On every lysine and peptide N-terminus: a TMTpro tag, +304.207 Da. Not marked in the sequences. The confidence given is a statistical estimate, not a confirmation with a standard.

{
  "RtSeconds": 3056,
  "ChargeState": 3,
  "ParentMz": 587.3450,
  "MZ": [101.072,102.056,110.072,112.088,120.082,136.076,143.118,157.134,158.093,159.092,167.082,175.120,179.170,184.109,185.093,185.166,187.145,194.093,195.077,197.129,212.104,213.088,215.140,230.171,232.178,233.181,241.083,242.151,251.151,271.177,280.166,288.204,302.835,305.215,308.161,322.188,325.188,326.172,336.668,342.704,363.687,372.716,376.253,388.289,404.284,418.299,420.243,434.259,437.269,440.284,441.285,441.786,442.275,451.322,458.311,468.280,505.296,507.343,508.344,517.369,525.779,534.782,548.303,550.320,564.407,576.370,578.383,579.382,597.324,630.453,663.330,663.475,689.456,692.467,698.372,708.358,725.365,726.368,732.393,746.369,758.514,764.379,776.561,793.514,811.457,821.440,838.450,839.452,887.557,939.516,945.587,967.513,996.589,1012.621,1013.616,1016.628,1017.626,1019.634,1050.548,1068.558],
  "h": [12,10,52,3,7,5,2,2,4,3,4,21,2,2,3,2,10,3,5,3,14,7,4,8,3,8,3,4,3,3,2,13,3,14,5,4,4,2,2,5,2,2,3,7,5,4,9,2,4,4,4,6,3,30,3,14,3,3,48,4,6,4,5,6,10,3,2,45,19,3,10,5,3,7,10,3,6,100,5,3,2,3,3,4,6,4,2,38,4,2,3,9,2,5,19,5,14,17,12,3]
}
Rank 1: YEELQTLAGK
How sure: high
Molecular formula: C67[13C]14H132N14[15N]4O24 | Backbone bonds with an ion: 9 of 9 | From protein: Keratin, type II cytoskeletal 8 (Krt8, P11679) | Observed mass: 1759.013 Da | Residues whose order the peaks leave open: none
Peaks accounted for:
- 101.072: imm(Q)
- 102.056: imm(E)
- 136.076: imm(Y)
- 187.145: internal TL-CO
- 197.129: internal TL-H2O
- 215.140: internal TL
- 242.151: internal LQ
- 305.215: cleaved tag
- 440.284: a(1)
- 451.322: y(1)
- 468.280: b(1)
- 508.344: y(2)
- 579.382: y(3)
- 597.324: b(2)
- 692.467: y(4)
- 698.372: a(3)
- 708.358: b(3)-H2O
- 726.368: b(3)
- 793.514: y(5)
- 811.457: a(4)
- 821.440: b(4)-H2O
- 839.452: b(4)
- 939.516: a(5)
- 967.513: b(5)
- 1017.626: y(7)-NH3
- 1050.548: b(6)-H2O
- 1068.558: b(6)

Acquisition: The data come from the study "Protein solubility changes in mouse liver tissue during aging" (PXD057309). The sample was prepared from Mus musculus. Proteolysis: trypsin. Acquisition details: instrument Orbitrap Exploris 480, fragmentation HCD.